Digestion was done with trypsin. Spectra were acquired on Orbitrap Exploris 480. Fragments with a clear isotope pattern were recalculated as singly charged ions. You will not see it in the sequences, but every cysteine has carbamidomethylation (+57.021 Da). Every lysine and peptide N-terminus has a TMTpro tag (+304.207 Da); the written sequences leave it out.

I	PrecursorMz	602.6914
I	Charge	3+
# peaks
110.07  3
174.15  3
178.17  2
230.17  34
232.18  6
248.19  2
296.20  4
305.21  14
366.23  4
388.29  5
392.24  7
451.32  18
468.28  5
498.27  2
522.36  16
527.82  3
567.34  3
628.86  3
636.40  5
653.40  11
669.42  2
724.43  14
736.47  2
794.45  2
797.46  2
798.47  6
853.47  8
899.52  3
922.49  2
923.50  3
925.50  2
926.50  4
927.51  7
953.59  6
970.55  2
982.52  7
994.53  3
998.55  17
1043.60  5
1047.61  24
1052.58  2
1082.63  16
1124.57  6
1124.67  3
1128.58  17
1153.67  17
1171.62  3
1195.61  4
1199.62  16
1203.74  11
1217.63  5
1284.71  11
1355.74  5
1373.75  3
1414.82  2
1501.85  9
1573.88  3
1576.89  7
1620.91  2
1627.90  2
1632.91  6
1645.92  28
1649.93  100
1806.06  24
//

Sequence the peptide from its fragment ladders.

At charge 3+, a precursor m/z of 602.6914 gives a neutral mass of 1805.052 Da.

y series, read from the C-terminus, starting from water plus a proton (19.018):
y1 451.32: +432.30 = K(+304.21)
y2 522.36: +71.04 = A
y3 653.40: +131.04 = M
y4 724.43: +71.03 = A
y5 853.47: +129.04 = E
y6 982.52: +129.05 = E
y7 1414.82: +432.30 = K(+304.21)
What remains between the final y ion and the whole peptide (MH+)? 391.24 = S with the terminal +304.21

b series | from N-terminus | start H+ (1.007):
b1 392.24: +391.23 = S with the terminal +304.21
b3 953.59: +561.35 = a gap consistent with E + K(+304.21)
b4 1082.63: +129.04 = E
b5 1153.67: +71.04 = A
b6 1284.71: +131.04 = M
b7 1355.74: +71.03 = A
Step from the final b ion to the whole peptide (MH+ - H2O): 432.31 = K(+304.21)

The matching peptide is SKEEAMAK; 1805.054 Da is its calculated mass.

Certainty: 0.99
Matched peaks: whole tag (305.21) | b1 (392.24) | y1 (451.32) | y2 (522.36) | y3 (653.40) | y4 (724.43) | y5 (853.47) | b3 (953.59) | y6 (982.52) | b4 (1082.63) | b5 (1153.67) | b6 (1284.71) | b7 (1355.74) | y7 (1414.82) | p (1806.06)